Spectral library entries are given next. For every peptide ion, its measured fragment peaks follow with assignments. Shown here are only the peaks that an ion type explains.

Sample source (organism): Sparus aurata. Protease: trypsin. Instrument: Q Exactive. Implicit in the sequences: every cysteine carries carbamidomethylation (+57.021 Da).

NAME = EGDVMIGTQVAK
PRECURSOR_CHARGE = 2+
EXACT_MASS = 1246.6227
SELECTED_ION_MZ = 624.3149
mass	intensity	ion
88.040	137	immonium D
101.071	433	immonium Q
102.055	431	a1
104.053	375	immonium M
129.102	1000	y1-H2O
130.086	318	y1-NH3
147.113	553	y1
159.076	131	a2
169.061	135	b2-H2O
201.123	204	y2-NH3
218.149	163	y2
284.087	356	b3-H2O
302.098	298	b3
317.217	101	y3
383.155	331	b4-H2O
603.345	602	y6
716.429	416	y7
847.468	455	y8
$$$$
Confidence in the match: strong, 90%

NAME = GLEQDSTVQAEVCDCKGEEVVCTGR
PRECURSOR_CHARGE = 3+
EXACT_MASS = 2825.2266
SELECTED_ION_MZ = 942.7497
mass	intensity	ion
240.097	620	int. EQ-H2O
258.108	373	int. EQ
300.156	298	b3
493.217	575	y4
543.238	209	b5
592.288	434	y5
691.353	326	y6
785.323	312	y13^2+
899.379	275	y15^2+
934.899	434	y16^2+
949.439	207	y8
990.422	193	y17-NH3^2+
998.928	558	y17^2+
1006.461	1000	y9
1048.462	465	y18^2+
1098.980	410	y19^2+
1142.507	285	y20^2+
1143.002	462	y20^2+ 13C
1143.505	918	y20^2+ 13C2
1294.580	312	y11
1409.627	218	y12
$$$$
Confidence in the match: very strong, 99%

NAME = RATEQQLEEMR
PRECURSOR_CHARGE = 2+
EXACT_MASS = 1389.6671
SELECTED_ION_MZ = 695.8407
mass	intensity	ion
101.072	130	immonium Q
102.056	110	immonium E
104.054	77	immonium M
112.088	76	immonium R-NH3
157.108	63	y1-H2O
158.093	129	y1-NH3
175.119	352	y1
289.133	75	y2-NH3
306.160	668	y2
435.203	221	y3
458.237	140	b4
687.327	1000	parent-NH3^2+
714.354	98	b6
805.391	110	y6
933.444	89	y7
956.481	233	b8
1057.522	115	a9
1085.525	425	b9
1234.578	92	y10
$$$$
Confidence in the match: very strong, 99%

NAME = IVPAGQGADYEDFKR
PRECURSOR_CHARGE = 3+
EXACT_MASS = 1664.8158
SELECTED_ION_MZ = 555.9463
mass	intensity	ion
120.081	103	immonium F
129.066	171	int. AG
136.075	722	immonium Y
141.102	622	int. PA-CO
158.092	71	y1-NH3
169.097	443	int. PA
175.119	562	y1
185.164	1000	a2
186.087	209	int. GQ
213.159	244	b2
225.644	116	y3^2+
226.118	365	int. PAG
243.108	101	int. GQG
265.116	72	int. YE-CO
283.158	88	y4^2+
293.112	48	int. YE
303.213	116	y2
338.673	65	y5-H2O^2+
354.176	200	int. PAGQ
429.210	156	y6^2+
433.254	47	y3-NH3
450.281	538	y3
482.236	78	int. PAGQGA
485.226	290	y13^3+
486.726	56	y7^2+
522.239	60	y8^2+
548.281	84	y4-NH3
550.751	91	y9^2+
565.307	713	y4
606.269	196	y10-NH3^2+
634.781	73	y11-NH3^2+
643.290	194	y11^2+
676.339	107	y5-H2O
678.810	196	y12^2+
694.349	443	y5
727.335	126	y13^2+
727.837	155	y13^2+ 13C
857.412	625	y6
954.427	56	y7-H2O
955.413	70	y7-NH3
972.437	514	y7
1043.475	294	y8
1082.489	59	y9-H2O
1100.497	856	y9
1211.526	61	y10-NH3
1228.563	50	y10
1229.572	63	y10 13C
1285.574	276	y11
1356.615	79	y12
$$$$
Confidence in the match: very strong, 99%